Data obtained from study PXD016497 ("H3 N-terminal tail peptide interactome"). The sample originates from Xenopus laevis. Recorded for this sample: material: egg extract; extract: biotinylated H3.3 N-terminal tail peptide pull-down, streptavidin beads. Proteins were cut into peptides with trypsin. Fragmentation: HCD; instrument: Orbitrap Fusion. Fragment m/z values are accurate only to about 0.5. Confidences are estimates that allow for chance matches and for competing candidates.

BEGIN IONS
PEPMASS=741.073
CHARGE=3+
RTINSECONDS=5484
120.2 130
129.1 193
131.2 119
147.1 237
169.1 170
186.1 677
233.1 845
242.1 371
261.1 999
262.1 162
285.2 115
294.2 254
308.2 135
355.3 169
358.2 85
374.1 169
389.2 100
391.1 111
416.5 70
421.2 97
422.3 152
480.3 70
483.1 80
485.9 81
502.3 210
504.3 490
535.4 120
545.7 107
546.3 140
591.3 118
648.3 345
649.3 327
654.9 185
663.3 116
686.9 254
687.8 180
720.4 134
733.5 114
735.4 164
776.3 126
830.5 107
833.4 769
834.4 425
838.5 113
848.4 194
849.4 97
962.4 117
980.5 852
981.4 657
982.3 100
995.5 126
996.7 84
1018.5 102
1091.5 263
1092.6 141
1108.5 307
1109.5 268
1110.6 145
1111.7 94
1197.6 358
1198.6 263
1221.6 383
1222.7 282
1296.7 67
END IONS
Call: IFIKAPESLFLLEEMRER [0.95]
Bond coverage: 8 of 17
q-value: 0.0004
Fragment matches: b2 (261.1) | a2 (233.1) | b12²⁺ (686.9) | b4 (502.3) | b3 (374.1) | precursor-H2O³⁺ (735.4) | y5 (720.4) | F immonium (120.2) | y12²⁺ (776.3) | y4 (591.3) | y7 (962.4) | y6-H2O²⁺ (416.5)